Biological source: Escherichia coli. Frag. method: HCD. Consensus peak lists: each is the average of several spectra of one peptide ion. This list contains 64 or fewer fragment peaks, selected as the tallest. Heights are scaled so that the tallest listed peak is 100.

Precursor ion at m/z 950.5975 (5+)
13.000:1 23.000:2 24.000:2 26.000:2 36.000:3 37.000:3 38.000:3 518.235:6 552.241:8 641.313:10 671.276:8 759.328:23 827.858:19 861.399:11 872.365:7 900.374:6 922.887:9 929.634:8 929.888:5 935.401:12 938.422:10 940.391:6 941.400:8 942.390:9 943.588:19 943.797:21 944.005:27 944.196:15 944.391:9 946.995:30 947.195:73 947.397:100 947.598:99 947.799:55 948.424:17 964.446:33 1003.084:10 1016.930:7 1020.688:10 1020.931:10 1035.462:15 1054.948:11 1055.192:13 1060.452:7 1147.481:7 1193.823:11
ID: SSSSGQHGSGLGESSGFGHHESSSGQSSSYSQHGSGSGHSSGYGQHGSR (90%)
Molecular formula: C188H274N68O79
Theoretical neutral mass: 4747.9513 Da
Stretches of unproven order: S1-H7, G8-Q26, S31-Q32, G34-H39, G42-Y43, G44-R49
Ions assigned: 641.313 is y6, 861.399 is y8 +GY, 948.424 is y9 +S, 1035.462 is y10 +S, 518.235 is y10++, 759.328 is y16++, 827.858 is y17++ +H, 552.241 is y17+++, 935.401 is y19++ +SQ, 1016.930 is y20++ +Y, 1060.452 is y21++ +S, 1147.481 is y23++ +SS, 671.276 is b7, 946.995 is p-H2O^5, 947.195 is p-NH3^5, 947.397 is p-NH3^5 13C, 947.598 is p-NH3^5 13C2, 947.799 is p-NH3^5 13C3